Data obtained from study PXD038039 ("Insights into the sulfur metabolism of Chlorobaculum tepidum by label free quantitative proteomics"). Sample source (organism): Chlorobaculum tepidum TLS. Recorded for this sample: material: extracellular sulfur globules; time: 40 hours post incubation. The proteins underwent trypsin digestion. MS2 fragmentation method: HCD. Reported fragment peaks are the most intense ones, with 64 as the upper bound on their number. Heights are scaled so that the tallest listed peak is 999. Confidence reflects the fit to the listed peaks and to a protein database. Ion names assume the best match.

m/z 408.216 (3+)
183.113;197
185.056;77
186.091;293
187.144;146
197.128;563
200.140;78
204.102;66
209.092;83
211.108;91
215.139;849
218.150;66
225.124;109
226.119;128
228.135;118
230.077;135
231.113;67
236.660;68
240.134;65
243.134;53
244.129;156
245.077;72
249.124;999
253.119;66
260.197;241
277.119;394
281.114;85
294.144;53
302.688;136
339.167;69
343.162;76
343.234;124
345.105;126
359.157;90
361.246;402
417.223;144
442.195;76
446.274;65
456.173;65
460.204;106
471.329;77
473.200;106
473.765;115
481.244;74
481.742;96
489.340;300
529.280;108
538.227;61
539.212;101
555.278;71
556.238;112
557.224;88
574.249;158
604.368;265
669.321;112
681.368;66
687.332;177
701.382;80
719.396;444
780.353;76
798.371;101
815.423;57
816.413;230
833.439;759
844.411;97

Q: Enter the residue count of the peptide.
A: Peptide length = 10 residues.

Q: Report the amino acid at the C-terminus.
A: It is lysine (K).

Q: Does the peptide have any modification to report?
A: Modifications to report: none.

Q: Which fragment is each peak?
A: y2 +IK (260.197); y3 +T (361.246); y4 +K (489.340); y5 +D (604.368); y5 2+ (302.688); y6 +D (719.396); y7 +N (833.439); y7 2+ (417.223); y8 2+ +L (473.765); b2 +FE (277.119); y3-H2O (343.234); y4-H2O (471.329); y4-NH3 2+ (236.660); y6-H2O (701.382); y7-H2O (815.423); y7-NH3 (816.413); y9-H2O 2+ (529.280); a2 (249.124); int. TI-CO (187.144); int. TI-H2O (197.128); int. LN-CO (200.140); int. TI (215.139); int. EL-H2O (225.124); int. LN (228.135); int. ND (230.077); int. EL (243.134); int. DK (244.129); int. LND (343.162); int. NDD (345.105); int. DDK (359.157); int. DDKT (460.204); int. NDDK (473.200)

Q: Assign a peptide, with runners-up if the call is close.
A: {"FELNDDKTIK": "99%"}

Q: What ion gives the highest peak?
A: Ion a2 is the peak at m/z 249.124: the first 2 residues (FE), charge 1+, minus CO.

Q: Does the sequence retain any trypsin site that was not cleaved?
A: missed=1; after K7.